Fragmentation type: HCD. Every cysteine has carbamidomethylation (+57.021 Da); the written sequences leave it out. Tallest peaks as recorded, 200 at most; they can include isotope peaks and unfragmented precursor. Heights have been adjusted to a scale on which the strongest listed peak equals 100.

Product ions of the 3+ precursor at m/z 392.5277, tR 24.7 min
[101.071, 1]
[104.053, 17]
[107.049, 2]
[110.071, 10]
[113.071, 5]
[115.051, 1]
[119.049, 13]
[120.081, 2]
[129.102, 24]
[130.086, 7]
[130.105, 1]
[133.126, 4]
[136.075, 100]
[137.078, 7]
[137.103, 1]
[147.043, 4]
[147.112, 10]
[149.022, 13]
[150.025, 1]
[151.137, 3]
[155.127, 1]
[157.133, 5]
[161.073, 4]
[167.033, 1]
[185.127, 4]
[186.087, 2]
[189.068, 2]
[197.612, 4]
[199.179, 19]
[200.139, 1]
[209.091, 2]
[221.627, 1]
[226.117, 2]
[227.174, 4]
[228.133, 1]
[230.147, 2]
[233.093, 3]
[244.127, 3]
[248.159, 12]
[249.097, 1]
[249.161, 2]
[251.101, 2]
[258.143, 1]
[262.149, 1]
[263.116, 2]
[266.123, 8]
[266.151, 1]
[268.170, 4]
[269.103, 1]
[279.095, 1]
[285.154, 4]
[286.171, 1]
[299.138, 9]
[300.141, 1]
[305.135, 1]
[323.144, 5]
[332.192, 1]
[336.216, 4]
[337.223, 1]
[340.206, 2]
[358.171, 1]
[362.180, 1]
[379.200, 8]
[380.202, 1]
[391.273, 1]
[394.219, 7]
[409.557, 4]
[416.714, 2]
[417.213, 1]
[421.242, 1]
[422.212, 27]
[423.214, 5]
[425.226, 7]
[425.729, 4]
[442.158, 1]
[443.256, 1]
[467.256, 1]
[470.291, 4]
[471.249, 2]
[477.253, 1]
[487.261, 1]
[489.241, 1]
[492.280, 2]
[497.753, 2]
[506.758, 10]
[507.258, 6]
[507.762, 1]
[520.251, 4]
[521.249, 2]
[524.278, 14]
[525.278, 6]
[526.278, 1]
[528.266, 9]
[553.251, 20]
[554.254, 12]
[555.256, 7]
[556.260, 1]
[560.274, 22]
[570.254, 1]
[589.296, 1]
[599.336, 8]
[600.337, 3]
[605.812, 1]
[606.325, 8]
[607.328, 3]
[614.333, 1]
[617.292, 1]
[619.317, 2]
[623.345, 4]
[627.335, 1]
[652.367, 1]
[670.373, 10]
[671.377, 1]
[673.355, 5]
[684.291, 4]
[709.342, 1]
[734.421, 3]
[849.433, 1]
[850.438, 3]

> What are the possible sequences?
  YYDKNIMTK 0.99

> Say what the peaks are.
104.053 -> immonium M, 129.102 -> y1-H2O+, 130.086 -> y1-NH3+, 130.105 -> y1-H2O+ iso1, 136.075 -> immonium Y, 137.078 -> immonium Y iso1, 147.112 -> y1+, 230.147 -> y2-H2O+, 248.159 -> y2+, 249.161 -> y2+ iso1, 299.138 -> a2+, 300.141 -> a2+ iso1, 358.171 -> int. DKN, 379.200 -> y3+, 380.202 -> y3+ iso1, 416.714 -> y7-NH3++, 417.213 -> y7-NH3++ iso1, 425.226 -> y7++, 425.729 -> y7++ iso1, 442.158 -> b3+, 492.280 -> y4+, 497.753 -> y8-H2O++, 506.758 -> y8++, 507.258 -> y8++ iso1, 507.762 -> y8++ iso2, 570.254 -> b4+, 589.296 -> y5-NH3+, 606.325 -> y5+, 607.328 -> y5+ iso1, 684.291 -> b5+, 734.421 -> y6+, 849.433 -> y7+

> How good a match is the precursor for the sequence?
The calculated value is m/z 392.5304, and the resulting error is -6.8 ppm.

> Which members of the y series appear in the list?
y1, y2, y3, y4, y5, y6, y7 and y8.

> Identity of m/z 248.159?
m/z 248.159 is y2+: the last 2 residues (TK), charge 1+.

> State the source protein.
Friend leukemia integration 1 transcription factor (FLI1, Q01543), residues 342 to 350 (shared; other genes: 1).